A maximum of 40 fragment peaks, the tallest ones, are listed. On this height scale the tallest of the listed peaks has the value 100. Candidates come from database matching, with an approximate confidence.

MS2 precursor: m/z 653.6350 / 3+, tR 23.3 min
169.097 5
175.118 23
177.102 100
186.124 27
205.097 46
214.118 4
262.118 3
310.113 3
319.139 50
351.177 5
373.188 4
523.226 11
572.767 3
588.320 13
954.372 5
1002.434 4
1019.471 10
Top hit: GFNVGGVHGDMGQDQRER, probability 0.90
Mods: none | Elemental formula: C79H123N29O28S | Precursor error: +1.0 ppm | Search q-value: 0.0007 | Order not fixed by the main ion series: G1-F2, V4-D10, M11-D14, Q15-E17
Fragment matches:
* 177.102 = a2
* 319.139 = b3
* 205.097 = b2
* 186.124 = NV-CO internal
* 175.118 = y1
* 588.320 = y4
* 1019.471 = y8
* 351.177 = GGVH internal
* 214.118 = NV internal
* 1002.434 = y8-NH3
* 262.118 = FN internal
* 310.113 = HGD internal

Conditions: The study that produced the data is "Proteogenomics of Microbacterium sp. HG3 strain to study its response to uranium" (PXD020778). The sample under study is from Microbacterium sp. The sample: strain: HG3. The enzyme used for digestion was trypsin. Spectrometer: Q Exactive HF.